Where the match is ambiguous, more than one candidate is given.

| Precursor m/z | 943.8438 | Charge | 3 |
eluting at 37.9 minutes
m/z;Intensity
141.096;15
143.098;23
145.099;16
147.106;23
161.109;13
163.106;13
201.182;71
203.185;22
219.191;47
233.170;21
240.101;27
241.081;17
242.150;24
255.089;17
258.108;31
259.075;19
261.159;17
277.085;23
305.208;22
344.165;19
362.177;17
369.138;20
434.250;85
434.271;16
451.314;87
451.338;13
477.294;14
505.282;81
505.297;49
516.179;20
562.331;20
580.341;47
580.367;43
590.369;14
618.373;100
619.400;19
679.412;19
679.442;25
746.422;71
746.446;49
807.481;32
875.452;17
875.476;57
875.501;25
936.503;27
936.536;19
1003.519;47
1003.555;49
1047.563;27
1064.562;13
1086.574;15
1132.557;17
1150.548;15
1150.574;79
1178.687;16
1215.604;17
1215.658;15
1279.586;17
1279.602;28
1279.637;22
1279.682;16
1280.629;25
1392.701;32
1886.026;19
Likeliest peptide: [iTRAQ8plex]-EAIQEQM[Oxidation]EIFLLQEQVEK[iTRAQ8plex]
Probability correct: 99%
Chemical formula: C111[13C]14H205N29[15N]2O40S; Calculated mass: 2828.5091 Da; Intensity explained: 50%; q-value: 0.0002; Neutral mass: 2828.510 Da
Assignments:
* 242.150 = IQ internal
* 258.108 = QE internal
* 259.075 = M[Oxidation]E-H2O internal
* 261.159 = IF internal
* 277.085 = M[Oxidation]E internal
* 434.250 = b(1)
* 451.314 = y(1)
* 477.294 = a(2)
* 505.297 = b(2)
* 580.341 = y(7)-H2O(2+)
* 580.367 = y(2)
* 618.373 = b(3)
* 679.442 = y(3)
* 746.446 = b(4)
* 807.481 = y(4)
* 875.476 = b(5)
* 936.536 = y(5)
* 1003.519 = b(6)
* 1047.563 = y(6)-NH3
* 1086.574 = b(7)-CH4SO
* 1132.557 = b(7)-H2O
* 1150.574 = b(7)
* 1279.602 = b(8)
* 1392.701 = b(9)

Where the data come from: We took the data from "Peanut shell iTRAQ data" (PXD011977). The sample originates from Arachis hypogaea. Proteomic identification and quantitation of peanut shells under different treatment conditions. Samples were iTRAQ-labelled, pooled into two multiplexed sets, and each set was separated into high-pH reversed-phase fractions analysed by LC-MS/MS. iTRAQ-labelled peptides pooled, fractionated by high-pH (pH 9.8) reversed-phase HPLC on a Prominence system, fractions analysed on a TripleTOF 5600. Protein cleavage by trypsin. The data come from TripleTOF 5600.